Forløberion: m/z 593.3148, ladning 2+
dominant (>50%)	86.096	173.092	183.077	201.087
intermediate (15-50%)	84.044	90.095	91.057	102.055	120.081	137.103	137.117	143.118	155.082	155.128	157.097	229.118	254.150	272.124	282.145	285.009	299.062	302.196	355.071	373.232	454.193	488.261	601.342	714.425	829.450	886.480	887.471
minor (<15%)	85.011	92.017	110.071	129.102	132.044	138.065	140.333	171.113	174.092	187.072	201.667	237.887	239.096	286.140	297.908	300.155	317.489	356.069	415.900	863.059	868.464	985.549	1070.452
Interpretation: EAVGDLLDAFK(+8)
Est. probability: 99%
Monoisotopic mass: 1184.6169 Da | Error: -1.5 ppm | From protein: Eukaryotic translation initiation factor 4 gamma 1 (EIF4G1, Q04637) | Protein's organism: Homo sapiens | Precursor neutral mass: 1184.615 Da
Peak labels: b2 at 201.087 | a2 at 173.092 | Imm-L/I at 86.096 | b2-H2O at 183.077 | y8 at 886.480 | y3 at 373.232 | y1-H2O at 137.117 | int. VGD at 272.124 | y1 at 155.128 | y4 at 488.261 | Imm-F at 120.081 | y2 at 302.196 | b3-H2O at 282.145 | y6 at 714.425 | y5 at 601.342 | Imm-E-H2O at 84.044 | int. AV-CO at 143.118 | a1 at 102.055 | int. DL at 229.118 | b5-H2O at 454.193 | int. VG at 157.097 | y7 at 829.450 | int. GDL at 286.140 | b3 at 300.155 | y9 at 985.549 | int. DA at 187.072 | y8-H2O at 868.464 | int. AV at 171.113 | int. VG-CO at 129.102

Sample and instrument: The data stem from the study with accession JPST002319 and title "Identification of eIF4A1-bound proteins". The sample was sourced from Homo sapiens. The sample: strain: HEK293; material: cells; extract: streptavidin pulldown; silac mix: light naive cells vs heavy SBP-tagged eIF4A1-expressing cells. Digestion protease: trypsin. The experiment used Q Exactive as its mass spectrometer.